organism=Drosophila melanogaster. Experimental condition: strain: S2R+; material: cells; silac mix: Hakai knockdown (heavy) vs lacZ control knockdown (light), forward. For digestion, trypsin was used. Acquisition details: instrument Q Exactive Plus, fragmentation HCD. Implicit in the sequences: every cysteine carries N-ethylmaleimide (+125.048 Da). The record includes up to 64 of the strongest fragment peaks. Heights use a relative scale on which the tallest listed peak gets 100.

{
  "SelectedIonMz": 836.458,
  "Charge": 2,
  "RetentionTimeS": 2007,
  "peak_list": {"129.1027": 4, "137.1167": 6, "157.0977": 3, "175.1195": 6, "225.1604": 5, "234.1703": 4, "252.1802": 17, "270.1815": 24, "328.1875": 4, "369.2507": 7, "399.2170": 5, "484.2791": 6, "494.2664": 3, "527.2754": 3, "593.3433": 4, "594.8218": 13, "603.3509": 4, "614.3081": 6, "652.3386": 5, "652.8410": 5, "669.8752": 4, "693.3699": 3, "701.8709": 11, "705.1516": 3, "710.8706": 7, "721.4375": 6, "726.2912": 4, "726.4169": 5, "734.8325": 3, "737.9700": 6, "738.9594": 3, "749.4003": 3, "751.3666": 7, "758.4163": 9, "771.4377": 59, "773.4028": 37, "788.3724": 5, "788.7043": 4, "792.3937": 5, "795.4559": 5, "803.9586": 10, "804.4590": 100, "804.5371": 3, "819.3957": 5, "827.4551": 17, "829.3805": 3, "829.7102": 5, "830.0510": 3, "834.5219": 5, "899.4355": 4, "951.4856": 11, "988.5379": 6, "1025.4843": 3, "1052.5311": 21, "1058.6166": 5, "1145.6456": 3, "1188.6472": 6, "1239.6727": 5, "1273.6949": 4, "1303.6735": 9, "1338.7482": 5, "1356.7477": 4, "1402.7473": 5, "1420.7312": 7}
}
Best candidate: GVIVDK[Label:13C(6)15N(2)]TLSHSQM[Oxidation]PK[Label:13C(6)15N(2)], confident
Modifications: a heavy SILAC label on K6, oxidation on M13 and a heavy SILAC label on K15
Molecular formula: C59[13C]12H122N16[15N]4O23S
Monoisotopic mass: 1670.8996 Da
Cleavages seen: 12 of 14
Measured neutral mass: 1670.901 Da
Order not fixed by the main ion series: G1-V2, P14-K15
Peak identities: y2 = 252.1802; y3 = 399.2170; y4 = 527.2754; y5 = 614.3081; y6 = 751.3666; y8 = 951.4856; y9 = 1052.5311; y10 = 1188.6472; y10++ = 594.8218; y11 = 1303.6735; y11++ = 652.3386; y12 = 1402.7473; y12++ = 701.8709; y13++ = 758.4163; b2 = 157.0977; b3 = 270.1815; b4 = 369.2507; b5 = 484.2791; b7 = 721.4375; b8 = 834.5219; b10 = 1058.6166; b11 = 1145.6456; b12 = 1273.6949; b13 = 1420.7312; b13++ = 710.8706; y1-H2O = 137.1167; y2-H2O = 234.1703; y9-CH4SO = 988.5379; y11-CH4SO = 1239.6727; y12-CH4SO = 1338.7482; y12-CH4SO++ = 669.8752; y13-CH4SO++ = 726.4169; b13-CH4SO = 1356.7477; a2 = 129.1027; precursor-CH4SO++ = 804.4590; precursor-H2O++ = 827.4551; int IVD = 328.1875; y11++ M+1 = 652.8410